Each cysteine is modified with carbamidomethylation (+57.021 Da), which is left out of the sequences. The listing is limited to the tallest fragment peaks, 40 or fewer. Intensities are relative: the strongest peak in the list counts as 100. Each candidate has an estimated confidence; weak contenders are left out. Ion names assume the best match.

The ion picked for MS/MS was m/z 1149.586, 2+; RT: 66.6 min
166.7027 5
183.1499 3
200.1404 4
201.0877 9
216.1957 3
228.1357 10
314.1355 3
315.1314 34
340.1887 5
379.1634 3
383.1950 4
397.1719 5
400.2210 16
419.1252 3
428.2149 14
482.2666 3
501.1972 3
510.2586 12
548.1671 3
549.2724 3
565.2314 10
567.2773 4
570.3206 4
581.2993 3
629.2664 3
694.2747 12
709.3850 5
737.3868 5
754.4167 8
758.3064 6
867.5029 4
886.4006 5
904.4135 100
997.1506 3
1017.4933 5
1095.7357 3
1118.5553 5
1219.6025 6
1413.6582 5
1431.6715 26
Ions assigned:
- y4, 565.23
- y5 +E, 694.27
- y7 +PI, 904.41
- y8 +I, 1017.49
- y9 +T, 1118.56
- y10 +T, 1219.60
- y12 +PD, 1431.67
- b2 +AE, 201.09
- b3 +N, 315.13
- b4 +I, 428.21
- b8, 754.42
- b9 +L, 867.50
- y7-H2O, 886.40
- y12-H2O, 1413.66
- b5-NH3, 510.26
- b6-NH3, 567.28
- b8-NH3, 737.39
- a4, 400.22
- int NI-CO, 200.14
- int NI, 228.14
- int PDT, 314.14
- int PIE, 340.19
- int GLPD, 383.20
- int ECQ[Deamidated], 419.13
- int ECQ[Deamidated]E, 548.17
- int PIECQ[Deamidated], 629.27
- int PIECQ[Deamidated]E, 758.31
Candidate peptides:
1. AENIVGLGLPDTTIPIECQ[Deamidated]EK (confidence 0.99)
Modified residues: deamidation on Q19; Elemental formula: C99H164N24O36S; Explained intensity: 88%; From protein: Titin (TTN, Q8WZ42); Protein's organism: Homo sapiens; Measured neutral mass: 2297.157 Da; Residues the ladder does not order: A1-E2, V5-G8, P10-D11, P15-I16, C18-K21

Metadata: Sample organism: Homo sapiens. Experimental condition: clinical group: histologically normal; time: adult; material: heart; extract: basic reversed-phase peptide fractionation; method: basic reversed-phase fractionation, LTQ Orbitrap Velos; fraction: 13. Protein cleavage by trypsin. Fragmentation mode: HCD.